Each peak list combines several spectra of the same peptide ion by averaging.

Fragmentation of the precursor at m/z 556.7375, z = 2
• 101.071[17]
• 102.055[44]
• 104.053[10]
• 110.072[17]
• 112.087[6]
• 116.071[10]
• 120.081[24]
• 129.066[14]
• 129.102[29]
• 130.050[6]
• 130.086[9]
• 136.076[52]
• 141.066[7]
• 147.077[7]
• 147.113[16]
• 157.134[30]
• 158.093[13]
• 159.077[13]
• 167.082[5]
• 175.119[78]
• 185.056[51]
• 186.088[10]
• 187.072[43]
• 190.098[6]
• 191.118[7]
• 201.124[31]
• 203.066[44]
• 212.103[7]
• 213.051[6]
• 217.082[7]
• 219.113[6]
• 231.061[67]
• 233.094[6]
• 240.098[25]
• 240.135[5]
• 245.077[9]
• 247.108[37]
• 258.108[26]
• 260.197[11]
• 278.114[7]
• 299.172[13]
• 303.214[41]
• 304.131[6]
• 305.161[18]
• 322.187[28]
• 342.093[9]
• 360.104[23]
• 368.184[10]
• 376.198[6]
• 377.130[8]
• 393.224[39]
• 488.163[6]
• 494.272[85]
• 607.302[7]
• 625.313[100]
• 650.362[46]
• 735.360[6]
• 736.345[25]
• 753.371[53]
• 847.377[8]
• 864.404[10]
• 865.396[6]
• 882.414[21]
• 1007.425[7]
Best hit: DDEQMTAFR (very strong, 99%)
Molecular formula: C45H69N13O18S | Intensity explained: 61% | Residues the ladder does not order: none
Fragment annotation:
175.119,y1 +R
322.187,y2 +F
393.224,y3 +A
494.272,y4 +T
625.313,y5 +M
753.371,y6 +Q
882.414,y7 +E
231.061,b2 +DD
360.104,b3 +E
488.163,b4 +Q
158.093,y1-17
305.161,y2-17
376.198,y3-17
607.302,y5-18
735.360,y6-18
736.345,y6-17
368.184,y6-18^2+
864.404,y7-18
865.396,y7-17
213.051,b2-18
342.093,b3-18
203.066,a2
191.118,AF-28 internal
217.082,DE-28 internal
219.113,AF internal
233.094,MT internal
240.098,EQ-18 internal
245.077,DE internal
258.108,EQ internal
304.131,MTA internal
101.071,Imm-Q
102.055,Imm-E
104.053,Imm-M
112.087,Imm-R-17
120.081,Imm-F

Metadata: Taxon: Escherichia coli. The spectra were recorded with HCD fragmentation.